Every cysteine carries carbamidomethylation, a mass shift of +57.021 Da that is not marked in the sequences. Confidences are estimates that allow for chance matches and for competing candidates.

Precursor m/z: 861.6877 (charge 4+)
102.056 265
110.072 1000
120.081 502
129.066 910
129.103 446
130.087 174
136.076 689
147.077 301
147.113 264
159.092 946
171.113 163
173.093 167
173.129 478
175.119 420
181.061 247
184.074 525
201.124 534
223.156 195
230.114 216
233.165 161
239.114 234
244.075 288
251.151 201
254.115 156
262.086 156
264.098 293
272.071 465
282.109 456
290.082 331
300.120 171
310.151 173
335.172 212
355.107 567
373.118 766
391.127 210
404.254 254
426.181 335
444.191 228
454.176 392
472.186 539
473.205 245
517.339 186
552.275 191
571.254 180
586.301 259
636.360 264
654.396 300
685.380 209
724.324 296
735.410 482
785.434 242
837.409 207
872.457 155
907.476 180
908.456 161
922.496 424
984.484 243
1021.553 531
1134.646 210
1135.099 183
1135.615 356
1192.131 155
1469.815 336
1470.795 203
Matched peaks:
  102.056 a1
  110.072 imm. H
  129.103 y1-H2O
  130.087 y1-NH3
  136.076 imm. Y
  147.113 y1
  159.092 imm. W
  171.113 int LG
  173.093 int AT
  173.129 int TV-CO
  201.124 int TV
  223.156 int HI-CO
  239.114 int TH
  251.151 int HI
  262.086 a2
  272.071 b2-H2O
  290.082 b2
  310.151 int ATH
  373.118 b3-H2O
  391.127 b3
  404.254 y4
  472.186 b4-H2O
  517.339 y5
  571.254 b5-H2O
  636.360 y11^2
  654.396 y6
  685.380 int PTHLVH
  735.410 y13^2
  785.434 y7
  907.476 y16^2
  922.496 y8
  1021.553 y9
  1134.646 y10
  1135.099 y20^2
  1469.815 y13
Candidates: {"ECTVVYATHILDNLASWPTHLVHMHLGTVK as its M+1 isotope": 0.55, "ECTVVYATHILDN[Deamidated]LASWPTHLVHMHLGTVK": 0.25}
A deamidated peptide is hard to tell from a heavier isotope of the unmodified one.

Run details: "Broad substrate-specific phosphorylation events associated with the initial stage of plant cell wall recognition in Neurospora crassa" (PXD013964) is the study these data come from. Taxonomy: Neurospora crassa. The sample: strain: FGSC 2489; genotype: wild type; medium: Vogel's salts, pre-grown on 2% sucrose; treatment: D-galacturonic acid + L-rhamnose; dose: 1 mM each; time: 2 minute. For digestion, trypsin was used. Spectra from Q Exactive.